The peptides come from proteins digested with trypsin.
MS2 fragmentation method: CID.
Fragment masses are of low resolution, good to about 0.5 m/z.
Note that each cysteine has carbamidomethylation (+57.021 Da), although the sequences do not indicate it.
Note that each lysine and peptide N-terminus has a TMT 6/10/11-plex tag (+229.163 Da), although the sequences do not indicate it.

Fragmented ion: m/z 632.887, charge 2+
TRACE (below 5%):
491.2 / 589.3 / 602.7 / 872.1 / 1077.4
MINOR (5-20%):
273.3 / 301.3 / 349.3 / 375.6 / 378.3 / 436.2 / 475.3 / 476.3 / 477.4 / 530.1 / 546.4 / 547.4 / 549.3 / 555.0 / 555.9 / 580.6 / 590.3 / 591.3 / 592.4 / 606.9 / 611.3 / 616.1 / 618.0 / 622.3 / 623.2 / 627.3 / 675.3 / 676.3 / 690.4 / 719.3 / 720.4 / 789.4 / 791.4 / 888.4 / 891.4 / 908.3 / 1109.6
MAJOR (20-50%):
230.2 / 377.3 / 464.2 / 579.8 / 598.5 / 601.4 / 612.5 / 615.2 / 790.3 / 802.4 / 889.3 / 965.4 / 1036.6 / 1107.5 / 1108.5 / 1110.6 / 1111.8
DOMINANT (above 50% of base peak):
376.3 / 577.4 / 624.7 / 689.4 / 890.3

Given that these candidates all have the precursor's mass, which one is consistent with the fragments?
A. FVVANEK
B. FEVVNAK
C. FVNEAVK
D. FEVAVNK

Option C: FVNEAVK.

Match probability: 0.99
Peaks accounted for: 376.3 y1, 790.3 b5, 889.3 b6, 476.3 b2, 546.4 y3, 791.4 b5 M+1, 719.3 b4, 789.4 y5, 475.3 y2, 888.4 y6, 477.4 b2 M+1, 590.3 b3, 349.3 a1, 675.3 y4